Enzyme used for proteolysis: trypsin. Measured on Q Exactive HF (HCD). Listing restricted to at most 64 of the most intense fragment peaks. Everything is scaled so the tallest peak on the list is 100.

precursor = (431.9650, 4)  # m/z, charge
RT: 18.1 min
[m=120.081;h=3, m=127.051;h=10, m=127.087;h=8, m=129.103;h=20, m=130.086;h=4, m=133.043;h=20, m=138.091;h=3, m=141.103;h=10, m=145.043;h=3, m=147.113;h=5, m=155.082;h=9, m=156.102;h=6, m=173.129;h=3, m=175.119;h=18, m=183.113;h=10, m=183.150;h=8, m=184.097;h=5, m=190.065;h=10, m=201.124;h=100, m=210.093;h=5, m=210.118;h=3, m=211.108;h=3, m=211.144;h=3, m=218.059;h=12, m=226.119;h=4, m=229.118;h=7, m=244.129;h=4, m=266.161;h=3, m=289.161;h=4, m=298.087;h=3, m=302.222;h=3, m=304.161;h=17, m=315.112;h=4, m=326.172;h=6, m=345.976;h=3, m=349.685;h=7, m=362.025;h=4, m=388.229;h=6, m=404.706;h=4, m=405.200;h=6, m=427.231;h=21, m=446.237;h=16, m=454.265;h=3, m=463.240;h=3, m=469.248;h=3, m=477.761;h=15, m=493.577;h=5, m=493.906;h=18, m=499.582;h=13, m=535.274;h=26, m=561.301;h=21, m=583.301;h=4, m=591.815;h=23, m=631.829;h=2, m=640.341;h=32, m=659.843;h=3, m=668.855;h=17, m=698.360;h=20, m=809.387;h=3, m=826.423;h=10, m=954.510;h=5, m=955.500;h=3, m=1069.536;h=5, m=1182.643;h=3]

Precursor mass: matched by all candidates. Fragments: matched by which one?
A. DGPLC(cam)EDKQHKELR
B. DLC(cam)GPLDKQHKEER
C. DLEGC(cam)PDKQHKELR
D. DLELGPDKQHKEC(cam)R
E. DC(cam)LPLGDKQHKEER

Selected: B, DLC(cam)GPLDKQHKEER. Compare the matched b and y ions: 3 for A, 18 for B, 3 for C, 3 for D and 12 for E.

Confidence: 99%
Ions assigned: 175.119 y1, 304.161 y2, 561.301 y4, 698.360 y5, 349.685 y5²⁺, 826.423 y6, 954.510 y7, 477.761 y7²⁺, 1069.536 y8, 535.274 y8²⁺, 1182.643 y9, 591.815 y9²⁺, 640.341 y10²⁺, 427.231 y10³⁺, 668.855 y11²⁺, 446.237 y11³⁺, 499.582 y12³⁺, 229.118 b2, 809.387 y6-NH3, 404.706 y6-H2O²⁺, 405.200 y6-NH3²⁺, 469.248 y7-NH3²⁺, 583.301 y9-NH3²⁺, 631.829 y10-NH3²⁺, 659.843 y11-H2O²⁺, 211.108 b2-H2O, 201.124 a2, 127.087 internal GP-CO, 155.082 internal GP, 183.150 internal PL-CO, 190.065 internal C(cam)G-CO, 211.144 internal PL, 218.059 internal C(cam)G, 244.129 internal DK, 266.161 internal HK, 315.112 internal C(cam)GP, 326.172 internal PLD, 454.265 internal PLDK, 133.043 imm(C(cam))